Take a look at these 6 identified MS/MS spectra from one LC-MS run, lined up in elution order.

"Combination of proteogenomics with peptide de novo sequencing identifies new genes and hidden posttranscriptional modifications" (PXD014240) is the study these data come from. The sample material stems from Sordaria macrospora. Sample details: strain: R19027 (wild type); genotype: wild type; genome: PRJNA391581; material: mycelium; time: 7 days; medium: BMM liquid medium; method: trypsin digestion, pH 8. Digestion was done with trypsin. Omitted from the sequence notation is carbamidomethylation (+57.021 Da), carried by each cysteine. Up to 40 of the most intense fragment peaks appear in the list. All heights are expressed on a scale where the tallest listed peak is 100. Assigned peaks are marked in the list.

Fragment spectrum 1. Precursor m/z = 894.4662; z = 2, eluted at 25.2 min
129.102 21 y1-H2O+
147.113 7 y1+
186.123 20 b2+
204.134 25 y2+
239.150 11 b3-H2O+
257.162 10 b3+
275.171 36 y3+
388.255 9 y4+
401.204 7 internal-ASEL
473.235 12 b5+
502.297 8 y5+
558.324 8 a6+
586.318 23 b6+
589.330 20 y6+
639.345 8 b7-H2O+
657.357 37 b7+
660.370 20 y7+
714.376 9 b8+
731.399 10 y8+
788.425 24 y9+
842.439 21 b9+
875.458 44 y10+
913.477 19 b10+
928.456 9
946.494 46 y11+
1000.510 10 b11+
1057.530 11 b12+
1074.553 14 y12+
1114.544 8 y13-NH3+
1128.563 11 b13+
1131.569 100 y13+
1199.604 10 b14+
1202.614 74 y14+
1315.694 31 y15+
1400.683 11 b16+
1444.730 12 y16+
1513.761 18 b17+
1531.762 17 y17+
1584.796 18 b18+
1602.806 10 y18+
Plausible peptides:
#1 GKASELAGQASGAASNIAGK, probability 99%
Observed mass: 1786.918 Da

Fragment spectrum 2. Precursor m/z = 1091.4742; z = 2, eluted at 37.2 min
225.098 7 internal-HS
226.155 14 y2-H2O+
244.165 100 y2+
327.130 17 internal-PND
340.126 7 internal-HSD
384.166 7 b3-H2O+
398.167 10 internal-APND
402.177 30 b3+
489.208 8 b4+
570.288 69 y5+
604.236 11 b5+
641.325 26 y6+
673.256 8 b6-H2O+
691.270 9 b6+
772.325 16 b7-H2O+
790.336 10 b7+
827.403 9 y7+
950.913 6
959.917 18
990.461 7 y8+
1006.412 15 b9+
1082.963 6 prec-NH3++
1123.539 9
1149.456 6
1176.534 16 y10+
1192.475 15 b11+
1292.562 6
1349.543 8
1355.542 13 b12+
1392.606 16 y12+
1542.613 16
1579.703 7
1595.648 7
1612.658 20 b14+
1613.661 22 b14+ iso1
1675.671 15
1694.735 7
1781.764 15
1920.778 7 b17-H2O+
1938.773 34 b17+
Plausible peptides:
#1 TYHSDSVTDGEYWAPNDPK, probability 99%
Observed mass: 2180.934 Da

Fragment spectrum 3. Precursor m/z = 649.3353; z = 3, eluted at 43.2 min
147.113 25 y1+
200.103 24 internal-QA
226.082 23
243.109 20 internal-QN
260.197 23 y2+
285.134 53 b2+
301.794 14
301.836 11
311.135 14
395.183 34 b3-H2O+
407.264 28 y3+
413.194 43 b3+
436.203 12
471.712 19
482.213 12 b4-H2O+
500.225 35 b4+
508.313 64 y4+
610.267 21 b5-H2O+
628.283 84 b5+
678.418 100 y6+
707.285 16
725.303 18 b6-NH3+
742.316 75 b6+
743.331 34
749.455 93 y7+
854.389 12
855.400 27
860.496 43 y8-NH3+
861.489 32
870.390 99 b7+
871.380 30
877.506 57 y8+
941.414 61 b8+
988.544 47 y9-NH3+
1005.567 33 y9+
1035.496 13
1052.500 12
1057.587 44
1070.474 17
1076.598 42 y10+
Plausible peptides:
#1 HFQSQNQAQQAGITFLK, probability 99%
Observed mass: 1944.984 Da

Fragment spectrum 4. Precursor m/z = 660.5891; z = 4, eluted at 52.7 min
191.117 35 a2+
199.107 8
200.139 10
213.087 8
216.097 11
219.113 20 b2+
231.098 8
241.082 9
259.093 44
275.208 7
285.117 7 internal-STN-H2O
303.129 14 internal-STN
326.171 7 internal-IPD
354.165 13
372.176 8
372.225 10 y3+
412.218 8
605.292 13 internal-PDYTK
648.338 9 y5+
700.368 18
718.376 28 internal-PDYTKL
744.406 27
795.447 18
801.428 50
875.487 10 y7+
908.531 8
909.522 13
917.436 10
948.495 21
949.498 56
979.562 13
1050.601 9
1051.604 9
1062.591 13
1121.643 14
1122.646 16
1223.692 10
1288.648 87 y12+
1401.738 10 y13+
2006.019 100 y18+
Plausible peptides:
#1 FASTNIPDYTKLPGSGDVKEFPQK, probability 90%
Observed mass: 2638.327 Da
Likely co-fragmented peptide: EEIFGPVCAVAK (2+), giving 259.093 -> b2+; 372.176 -> b3+; 744.406 -> y7+; 801.428 -> y8+; 948.495 -> y9+

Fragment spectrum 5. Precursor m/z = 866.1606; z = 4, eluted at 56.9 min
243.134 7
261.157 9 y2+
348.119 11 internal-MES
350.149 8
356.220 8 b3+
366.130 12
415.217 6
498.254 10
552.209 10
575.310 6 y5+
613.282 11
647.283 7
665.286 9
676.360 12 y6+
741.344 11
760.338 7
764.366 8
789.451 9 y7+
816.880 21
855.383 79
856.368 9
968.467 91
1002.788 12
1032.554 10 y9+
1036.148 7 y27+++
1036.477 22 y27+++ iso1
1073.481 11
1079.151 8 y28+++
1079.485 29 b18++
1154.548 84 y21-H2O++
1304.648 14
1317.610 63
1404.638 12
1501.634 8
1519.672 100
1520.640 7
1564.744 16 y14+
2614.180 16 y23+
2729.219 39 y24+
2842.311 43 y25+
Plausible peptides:
#1 ILETYLDQCDRYNGGVMESNADKITSNLNK, probability 90%
Observed mass: 3460.613 Da

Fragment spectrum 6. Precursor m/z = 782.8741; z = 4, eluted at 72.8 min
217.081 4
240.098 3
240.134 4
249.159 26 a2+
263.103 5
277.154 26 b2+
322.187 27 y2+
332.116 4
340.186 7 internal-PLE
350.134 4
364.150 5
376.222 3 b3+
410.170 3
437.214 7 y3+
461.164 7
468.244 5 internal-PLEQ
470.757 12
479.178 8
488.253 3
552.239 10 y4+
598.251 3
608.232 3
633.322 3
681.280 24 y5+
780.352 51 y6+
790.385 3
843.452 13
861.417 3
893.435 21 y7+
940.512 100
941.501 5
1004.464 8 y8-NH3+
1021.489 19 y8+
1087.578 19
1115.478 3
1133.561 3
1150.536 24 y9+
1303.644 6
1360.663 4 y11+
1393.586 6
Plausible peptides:
#1 IYVTENGTSLKGENDM(+15.99)PLEQIVEDDFR, probability 90%
Observed mass: 3127.467 Da
Likely co-fragmented peptide: FDSEFPPISELER (2+), giving 263.103 -> b2+; 350.134 -> b3+; 479.178 -> b4+; 633.322 -> y5+; 843.452 -> y7+; 940.512 -> y8+; 1087.578 -> y9+; 1303.644 -> y11+